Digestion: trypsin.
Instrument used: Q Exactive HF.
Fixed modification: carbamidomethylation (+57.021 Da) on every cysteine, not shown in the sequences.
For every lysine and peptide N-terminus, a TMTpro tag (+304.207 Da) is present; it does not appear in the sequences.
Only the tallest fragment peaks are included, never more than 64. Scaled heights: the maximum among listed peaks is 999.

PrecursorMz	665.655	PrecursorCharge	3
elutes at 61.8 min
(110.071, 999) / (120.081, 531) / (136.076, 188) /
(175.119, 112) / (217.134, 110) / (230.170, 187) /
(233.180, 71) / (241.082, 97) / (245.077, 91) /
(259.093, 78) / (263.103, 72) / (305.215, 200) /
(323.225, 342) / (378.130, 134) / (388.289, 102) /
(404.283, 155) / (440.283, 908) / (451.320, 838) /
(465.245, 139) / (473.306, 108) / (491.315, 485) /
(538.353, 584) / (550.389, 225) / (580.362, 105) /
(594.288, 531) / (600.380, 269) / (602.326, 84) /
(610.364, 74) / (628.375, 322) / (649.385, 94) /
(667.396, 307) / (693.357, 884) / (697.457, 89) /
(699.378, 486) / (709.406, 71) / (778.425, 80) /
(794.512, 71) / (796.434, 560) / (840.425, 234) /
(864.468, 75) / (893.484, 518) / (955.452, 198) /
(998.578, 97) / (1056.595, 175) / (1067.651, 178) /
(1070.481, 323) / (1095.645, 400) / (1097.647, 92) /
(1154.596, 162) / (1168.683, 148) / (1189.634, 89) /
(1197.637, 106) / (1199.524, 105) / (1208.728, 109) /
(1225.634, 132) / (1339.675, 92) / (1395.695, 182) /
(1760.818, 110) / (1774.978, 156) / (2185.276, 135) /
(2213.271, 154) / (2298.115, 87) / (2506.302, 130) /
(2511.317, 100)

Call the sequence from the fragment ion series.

Precursor at m/z 665.655 and 3+, hence neutral mass 1993.943 Da.

The y series goes from the C-terminus, and its starting value is water plus a proton (19.018):
y1 451.320: +432.302 = K(+304.21)
y2 538.353: +87.033 = S
y3 667.396: +129.043 = E
y4 796.434: +129.038 = E
Gap from the last y ion to MH+: 1198.52 = residues not identified by this step

b series, reading in from the N-terminus, initial value a proton (1.007):
b1 465.245: +464.238 = C(+57.02) with the terminal +304.21
b2 594.288: +129.043 = E
b3 693.357: +99.069 = V
b4 840.425: +147.068 = F
b5 955.452: +115.027 = D
b6 1070.481: +115.029 = D
b7 1199.524: +129.043 = E

CEVFDDEEESK is the matched peptide, and its calculated mass is 1993.944 Da.

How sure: 0.99
Interpreted peaks: F immonium 120.08; cleaved tag 305.22; FDD internal 378.13; y1 451.32; b1 465.25; y2 538.35; b2 594.29; y3-H2O 649.39; y3 667.40; b3 693.36; y4-H2O 778.43; y4 796.43; b4 840.43; b5 955.45; b6 1070.48; b7 1199.52